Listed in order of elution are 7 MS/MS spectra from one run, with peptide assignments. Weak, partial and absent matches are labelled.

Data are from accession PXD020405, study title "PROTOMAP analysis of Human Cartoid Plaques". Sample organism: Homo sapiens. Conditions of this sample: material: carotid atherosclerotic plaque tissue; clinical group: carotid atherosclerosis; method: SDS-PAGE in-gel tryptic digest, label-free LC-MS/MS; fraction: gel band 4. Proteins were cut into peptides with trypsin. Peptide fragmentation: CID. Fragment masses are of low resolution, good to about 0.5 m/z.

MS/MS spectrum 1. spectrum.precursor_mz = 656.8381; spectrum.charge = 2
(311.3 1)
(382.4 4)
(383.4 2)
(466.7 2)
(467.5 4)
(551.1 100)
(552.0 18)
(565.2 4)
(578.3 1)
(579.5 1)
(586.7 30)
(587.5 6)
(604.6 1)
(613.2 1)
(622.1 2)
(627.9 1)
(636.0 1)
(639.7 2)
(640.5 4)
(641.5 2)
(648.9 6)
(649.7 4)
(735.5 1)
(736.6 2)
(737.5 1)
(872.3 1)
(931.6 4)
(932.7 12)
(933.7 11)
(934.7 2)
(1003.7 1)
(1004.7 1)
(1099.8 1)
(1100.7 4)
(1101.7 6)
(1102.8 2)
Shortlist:
1. AAAPAPVSE(me)AVC(cam)R [speculative]
Peak annotations:
(311.3 1) "none"
(382.4 4) "b5"
(383.4 2) "none"
(466.7 2) "none"
(467.5 4) "none"
(551.1 100) "none"
(552.0 18) "none"
(565.2 4) "none"
(578.3 1) "none"
(579.5 1) "none"
(586.7 30) "none"
(587.5 6) "none"
(604.6 1) "none"
(613.2 1) "none"
(622.1 2) "none"
(627.9 1) "none"
(636.0 1) "none"
(639.7 2) "none"
(640.5 4) "none"
(641.5 2) "none"
(648.9 6) "none"
(649.7 4) "none"
(735.5 1) "none"
(736.6 2) "none"
(737.5 1) "none"
(872.3 1) "none"
(931.6 4) "y8"
(932.7 12) "none"
(933.7 11) "none"
(934.7 2) "none"
(1003.7 1) "none"
(1004.7 1) "none"
(1099.8 1) "none"
(1100.7 4) "none"
(1101.7 6) "none"
(1102.8 2) "none"

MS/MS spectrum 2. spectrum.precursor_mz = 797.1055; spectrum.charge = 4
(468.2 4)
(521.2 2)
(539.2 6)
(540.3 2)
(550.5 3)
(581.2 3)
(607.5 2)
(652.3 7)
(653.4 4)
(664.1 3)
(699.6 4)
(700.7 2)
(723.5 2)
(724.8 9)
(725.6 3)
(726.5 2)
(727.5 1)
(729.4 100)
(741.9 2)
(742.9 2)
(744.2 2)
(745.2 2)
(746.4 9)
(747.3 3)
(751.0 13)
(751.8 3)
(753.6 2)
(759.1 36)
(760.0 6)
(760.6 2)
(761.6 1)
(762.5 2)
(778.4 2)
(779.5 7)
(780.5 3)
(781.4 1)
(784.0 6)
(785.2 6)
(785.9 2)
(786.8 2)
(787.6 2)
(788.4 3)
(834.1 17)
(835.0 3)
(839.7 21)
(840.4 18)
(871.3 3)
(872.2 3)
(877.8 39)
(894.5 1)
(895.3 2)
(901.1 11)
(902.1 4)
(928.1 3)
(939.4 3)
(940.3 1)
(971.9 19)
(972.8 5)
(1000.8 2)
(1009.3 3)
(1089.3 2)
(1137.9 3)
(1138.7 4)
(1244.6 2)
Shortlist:
1. EGSPDALQNPC(pam)YIGTHGC(cam)DTNAAC(cam)RPGPR [speculative]
Peak annotations:
(468.2 4) "b5-H2O"
(521.2 2) "none"
(539.2 6) "b6-H2O"
(540.3 2) "b6-H2O iso1"
(550.5 3) "none"
(581.2 3) "none"
(607.5 2) "none"
(652.3 7) "b7-H2O"
(653.4 4) "b7-H2O iso1"
(664.1 3) "none"
(699.6 4) "none"
(700.7 2) "none"
(723.5 2) "none"
(724.8 9) "none"
(725.6 3) "none"
(726.5 2) "none"
(727.5 1) "none"
(729.4 100) "none"
(741.9 2) "none"
(742.9 2) "none"
(744.2 2) "none"
(745.2 2) "none"
(746.4 9) "none"
(747.3 3) "none"
(751.0 13) "none"
(751.8 3) "none"
(753.6 2) "none"
(759.1 36) "b14++"
(760.0 6) "none"
(760.6 2) "none"
(761.6 1) "none"
(762.5 2) "none"
(778.4 2) "none"
(779.5 7) "none"
(780.5 3) "none"
(781.4 1) "none"
(784.0 6) "none"
(785.2 6) "none"
(785.9 2) "none"
(786.8 2) "none"
(787.6 2) "none"
(788.4 3) "none"
(834.1 17) "none"
(835.0 3) "none"
(839.7 21) "y22+++"
(840.4 18) "none"
(871.3 3) "none"
(872.2 3) "none"
(877.8 39) "b16++"
(894.5 1) "none"
(895.3 2) "none"
(901.1 11) "y24+++"
(902.1 4) "none"
(928.1 3) "none"
(939.4 3) "none"
(940.3 1) "none"
(971.9 19) "y26+++"
(972.8 5) "none"
(1000.8 2) "none"
(1009.3 3) "none"
(1089.3 2) "none"
(1137.9 3) "none"
(1138.7 4) "none"
(1244.6 2) "none"

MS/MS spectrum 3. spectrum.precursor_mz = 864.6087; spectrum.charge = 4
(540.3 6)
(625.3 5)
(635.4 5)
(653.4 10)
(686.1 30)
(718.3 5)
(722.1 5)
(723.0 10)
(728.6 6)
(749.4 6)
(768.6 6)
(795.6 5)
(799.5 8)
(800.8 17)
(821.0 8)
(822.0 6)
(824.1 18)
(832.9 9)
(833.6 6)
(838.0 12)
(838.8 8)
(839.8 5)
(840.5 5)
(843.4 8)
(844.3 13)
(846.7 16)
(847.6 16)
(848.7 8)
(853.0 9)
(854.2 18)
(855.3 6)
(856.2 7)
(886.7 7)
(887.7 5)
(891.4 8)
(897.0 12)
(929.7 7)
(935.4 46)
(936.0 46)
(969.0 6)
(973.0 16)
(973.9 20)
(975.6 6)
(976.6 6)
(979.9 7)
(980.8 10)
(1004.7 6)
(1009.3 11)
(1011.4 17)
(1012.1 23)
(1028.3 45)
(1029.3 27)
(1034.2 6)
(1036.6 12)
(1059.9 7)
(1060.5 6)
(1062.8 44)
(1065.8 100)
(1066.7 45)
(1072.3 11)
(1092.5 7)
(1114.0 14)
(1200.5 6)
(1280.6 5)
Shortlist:
1. TC(cam)YDIDEC(cam)SEQPSVC(cam)GSHTIC(cam)NNHPGTFR(me) [speculative]
Peak annotations:
(540.3 6) "b4"
(625.3 5) "none"
(635.4 5) "none"
(653.4 10) "b5"
(686.1 30) "none"
(718.3 5) "none"
(722.1 5) "none"
(723.0 10) "none"
(728.6 6) "none"
(749.4 6) "none"
(768.6 6) "none"
(795.6 5) "none"
(799.5 8) "none"
(800.8 17) "none"
(821.0 8) "none"
(822.0 6) "none"
(824.1 18) "none"
(832.9 9) "none"
(833.6 6) "none"
(838.0 12) "none"
(838.8 8) "none"
(839.8 5) "none"
(840.5 5) "none"
(843.4 8) "none"
(844.3 13) "none"
(846.7 16) "none"
(847.6 16) "none"
(848.7 8) "none"
(853.0 9) "none"
(854.2 18) "none"
(855.3 6) "none"
(856.2 7) "none"
(886.7 7) "none"
(887.7 5) "none"
(891.4 8) "none"
(897.0 12) "y23+++"
(929.7 7) "none"
(935.4 46) "y24+++"
(936.0 46) "y16++"
(969.0 6) "none"
(973.0 16) "y25+++"
(973.9 20) "none"
(975.6 6) "none"
(976.6 6) "none"
(979.9 7) "none"
(980.8 10) "none"
(1004.7 6) "none"
(1009.3 11) "none"
(1011.4 17) "y26+++"
(1012.1 23) "none"
(1028.3 45) "y18++"
(1029.3 27) "none"
(1034.2 6) "none"
(1036.6 12) "none"
(1059.9 7) "none"
(1060.5 6) "none"
(1062.8 44) "none"
(1065.8 100) "y27+++"
(1066.7 45) "none"
(1072.3 11) "none"
(1092.5 7) "none"
(1114.0 14) "b19++"
(1200.5 6) "none"
(1280.6 5) "none"

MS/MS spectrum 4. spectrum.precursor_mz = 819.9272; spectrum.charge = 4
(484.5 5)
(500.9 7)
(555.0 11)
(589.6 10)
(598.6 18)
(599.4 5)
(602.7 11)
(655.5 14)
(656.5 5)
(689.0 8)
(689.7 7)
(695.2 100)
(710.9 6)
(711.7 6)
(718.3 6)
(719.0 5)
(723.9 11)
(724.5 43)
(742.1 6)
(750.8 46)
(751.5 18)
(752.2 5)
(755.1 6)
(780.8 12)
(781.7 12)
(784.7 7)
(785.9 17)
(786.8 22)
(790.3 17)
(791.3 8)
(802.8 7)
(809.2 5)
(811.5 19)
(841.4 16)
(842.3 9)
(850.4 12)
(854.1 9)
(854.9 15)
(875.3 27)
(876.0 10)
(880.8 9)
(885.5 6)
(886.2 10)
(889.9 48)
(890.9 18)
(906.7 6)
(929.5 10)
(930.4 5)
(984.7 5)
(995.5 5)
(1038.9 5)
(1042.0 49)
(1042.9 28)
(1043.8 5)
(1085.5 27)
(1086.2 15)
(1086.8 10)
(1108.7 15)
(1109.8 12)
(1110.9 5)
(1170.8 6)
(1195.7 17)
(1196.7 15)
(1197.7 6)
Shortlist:
1. RVASGPSPGEGISPQSAQAPQAPGDN(deam)HVVPVLR [speculative]
Peak annotations:
(484.5 5) "y4"
(500.9 7) "none"
(555.0 11) "b12++"
(589.6 10) "none"
(598.6 18) "b13++"
(599.4 5) "none"
(602.7 11) "y11++"
(655.5 14) "b7"
(656.5 5) "b7 iso1"
(689.0 8) "none"
(689.7 7) "none"
(695.2 100) "none"
(710.9 6) "none"
(711.7 6) "none"
(718.3 6) "none"
(719.0 5) "none"
(723.9 11) "none"
(724.5 43) "none"
(742.1 6) "none"
(750.8 46) "y14++"
(751.5 18) "none"
(752.2 5) "none"
(755.1 6) "none"
(780.8 12) "y23+++ or b17-H2O++"
(781.7 12) "none"
(784.7 7) "none"
(785.9 17) "none"
(786.8 22) "none"
(790.3 17) "b17++"
(791.3 8) "none"
(802.8 7) "none"
(809.2 5) "none"
(811.5 19) "none"
(841.4 16) "none"
(842.3 9) "none"
(850.4 12) "y16++"
(854.1 9) "b18++"
(854.9 15) "none"
(875.3 27) "none"
(876.0 10) "none"
(880.8 9) "none"
(885.5 6) "y17++"
(886.2 10) "none"
(889.9 48) "b19++"
(890.9 18) "none"
(906.7 6) "none"
(929.5 10) "none"
(930.4 5) "none"
(984.7 5) "none"
(995.5 5) "b11"
(1038.9 5) "none"
(1042.0 49) "y20++"
(1042.9 28) "none"
(1043.8 5) "none"
(1085.5 27) "y21++"
(1086.2 15) "b23++"
(1086.8 10) "none"
(1108.7 15) "b12"
(1109.8 12) "b12 iso1"
(1110.9 5) "none"
(1170.8 6) "none"
(1195.7 17) "b13"
(1196.7 15) "b13 iso1"
(1197.7 6) "none"

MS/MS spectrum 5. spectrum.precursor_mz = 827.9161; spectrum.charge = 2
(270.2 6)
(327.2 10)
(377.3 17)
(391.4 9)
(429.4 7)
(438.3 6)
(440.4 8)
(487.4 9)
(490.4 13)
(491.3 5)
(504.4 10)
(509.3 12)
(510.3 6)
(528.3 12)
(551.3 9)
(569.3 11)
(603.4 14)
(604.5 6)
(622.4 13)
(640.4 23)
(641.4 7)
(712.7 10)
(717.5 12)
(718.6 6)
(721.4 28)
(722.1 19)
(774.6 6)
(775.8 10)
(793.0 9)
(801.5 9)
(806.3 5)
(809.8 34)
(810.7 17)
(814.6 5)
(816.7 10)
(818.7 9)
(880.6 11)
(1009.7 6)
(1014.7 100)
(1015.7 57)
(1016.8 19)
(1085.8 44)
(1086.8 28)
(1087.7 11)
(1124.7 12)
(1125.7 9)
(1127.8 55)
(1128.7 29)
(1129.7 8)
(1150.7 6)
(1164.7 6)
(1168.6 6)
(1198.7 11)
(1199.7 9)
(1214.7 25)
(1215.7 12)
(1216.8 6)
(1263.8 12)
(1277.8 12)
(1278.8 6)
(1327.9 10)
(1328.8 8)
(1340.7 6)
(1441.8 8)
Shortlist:
1. GPGDLEAPSN(deam)LVISER [good]
Molecular formula: C70H115N19O27
From protein: Collagen alpha-1(XII) chain (COL12A1, Q99715)
Location: 1381-1396
Peak annotations:
(270.2 6) "none"
(327.2 10) "b4"
(377.3 17) "none"
(391.4 9) "y3"
(429.4 7) "none"
(438.3 6) "none"
(440.4 8) "b5"
(487.4 9) "y4-NH3"
(490.4 13) "none"
(491.3 5) "none"
(504.4 10) "y4"
(509.3 12) "none"
(510.3 6) "none"
(528.3 12) "none"
(551.3 9) "b6-H2O"
(569.3 11) "b6"
(603.4 14) "y5"
(604.5 6) "y5 iso1"
(622.4 13) "b7-H2O"
(640.4 23) "b7"
(641.4 7) "b7 iso1"
(712.7 10) "none"
(717.5 12) "none"
(718.6 6) "none"
(721.4 28) "none"
(722.1 19) "none"
(774.6 6) "none"
(775.8 10) "none"
(793.0 9) "none"
(801.5 9) "none"
(806.3 5) "none"
(809.8 34) "none"
(810.7 17) "none"
(814.6 5) "y7-NH3"
(816.7 10) "none"
(818.7 9) "none"
(880.6 11) "none"
(1009.7 6) "none"
(1014.7 100) "none"
(1015.7 57) "none"
(1016.8 19) "none"
(1085.8 44) "none"
(1086.8 28) "none"
(1087.7 11) "none"
(1124.7 12) "none"
(1125.7 9) "none"
(1127.8 55) "none"
(1128.7 29) "none"
(1129.7 8) "none"
(1150.7 6) "none"
(1164.7 6) "none"
(1168.6 6) "none"
(1198.7 11) "y11-NH3"
(1199.7 9) "y11-NH3 iso1"
(1214.7 25) "none"
(1215.7 12) "y11"
(1216.8 6) "y11 iso1"
(1263.8 12) "none"
(1277.8 12) "none"
(1278.8 6) "none"
(1327.9 10) "none"
(1328.8 8) "y12"
(1340.7 6) "none"
(1441.8 8) "none"

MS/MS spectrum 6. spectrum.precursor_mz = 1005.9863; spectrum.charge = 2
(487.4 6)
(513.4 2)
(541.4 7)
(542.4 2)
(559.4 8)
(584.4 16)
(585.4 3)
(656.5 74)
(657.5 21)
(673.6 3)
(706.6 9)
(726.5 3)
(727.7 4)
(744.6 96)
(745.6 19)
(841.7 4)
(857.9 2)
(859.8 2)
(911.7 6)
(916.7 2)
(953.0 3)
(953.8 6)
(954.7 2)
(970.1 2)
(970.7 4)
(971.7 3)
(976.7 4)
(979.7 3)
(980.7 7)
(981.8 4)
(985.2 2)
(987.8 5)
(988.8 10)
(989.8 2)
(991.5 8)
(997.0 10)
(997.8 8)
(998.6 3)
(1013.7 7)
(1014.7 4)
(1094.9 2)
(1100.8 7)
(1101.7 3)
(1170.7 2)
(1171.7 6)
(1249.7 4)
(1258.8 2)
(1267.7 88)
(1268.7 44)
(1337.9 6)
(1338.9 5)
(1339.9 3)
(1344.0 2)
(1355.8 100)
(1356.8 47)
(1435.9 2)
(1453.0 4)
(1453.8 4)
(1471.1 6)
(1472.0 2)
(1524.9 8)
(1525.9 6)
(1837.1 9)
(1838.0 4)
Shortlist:
1. (fo)-GWLRDPSASPGDAGEQAIR [good]
Molecular formula: C85H131N27O30
From protein: Vinculin (VCL, P18206)
Location: 282-300
Peak annotations:
(487.4 6) "y4"
(513.4 2) "a4"
(541.4 7) "b4"
(542.4 2) "b4 iso1"
(559.4 8) "none"
(584.4 16) "none"
(585.4 3) "none"
(656.5 74) "b5"
(657.5 21) "b5 iso1"
(673.6 3) "y6"
(706.6 9) "none"
(726.5 3) "y7-H2O"
(727.7 4) "none"
(744.6 96) "y7"
(745.6 19) "y7 iso1"
(841.7 4) "y8-H2O"
(857.9 2) "none"
(859.8 2) "y8"
(911.7 6) "b8"
(916.7 2) "y9"
(953.0 3) "none"
(953.8 6) "none"
(954.7 2) "none"
(970.1 2) "none"
(970.7 4) "a9"
(971.7 3) "none"
(976.7 4) "none"
(979.7 3) "none"
(980.7 7) "b9-H2O"
(981.8 4) "none"
(985.2 2) "none"
(987.8 5) "none"
(988.8 10) "none"
(989.8 2) "none"
(991.5 8) "none"
(997.0 10) "precursor-H2O++"
(997.8 8) "none"
(998.6 3) "none"
(1013.7 7) "y10"
(1014.7 4) "y10 iso1"
(1094.9 2) "none"
(1100.8 7) "y11"
(1101.7 3) "y11 iso1"
(1170.7 2) "none"
(1171.7 6) "y12"
(1249.7 4) "b12-H2O"
(1258.8 2) "y13"
(1267.7 88) "b12"
(1268.7 44) "b12 iso1"
(1337.9 6) "y14-H2O"
(1338.9 5) "none"
(1339.9 3) "none"
(1344.0 2) "none"
(1355.8 100) "y14"
(1356.8 47) "y14 iso1"
(1435.9 2) "none"
(1453.0 4) "y15-H2O"
(1453.8 4) "y15-NH3"
(1471.1 6) "none"
(1472.0 2) "none"
(1524.9 8) "b15"
(1525.9 6) "b15 iso1"
(1837.1 9) "b18"
(1838.0 4) "b18 iso1"

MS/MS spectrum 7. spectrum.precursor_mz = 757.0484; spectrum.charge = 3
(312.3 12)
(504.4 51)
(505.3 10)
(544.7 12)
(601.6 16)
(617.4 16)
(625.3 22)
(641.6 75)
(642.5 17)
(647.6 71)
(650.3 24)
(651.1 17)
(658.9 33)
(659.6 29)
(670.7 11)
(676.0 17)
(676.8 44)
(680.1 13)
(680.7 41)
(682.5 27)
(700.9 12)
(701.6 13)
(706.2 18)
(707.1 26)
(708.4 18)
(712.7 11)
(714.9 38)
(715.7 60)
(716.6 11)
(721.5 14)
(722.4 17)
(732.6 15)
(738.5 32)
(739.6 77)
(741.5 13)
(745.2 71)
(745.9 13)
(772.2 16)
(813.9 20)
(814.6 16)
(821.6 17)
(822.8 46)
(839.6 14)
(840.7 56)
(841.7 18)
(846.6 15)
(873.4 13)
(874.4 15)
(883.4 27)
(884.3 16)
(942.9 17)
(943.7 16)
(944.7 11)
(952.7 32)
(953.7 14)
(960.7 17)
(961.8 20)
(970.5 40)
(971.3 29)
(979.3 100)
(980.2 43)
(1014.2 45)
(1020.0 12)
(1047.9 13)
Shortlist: none found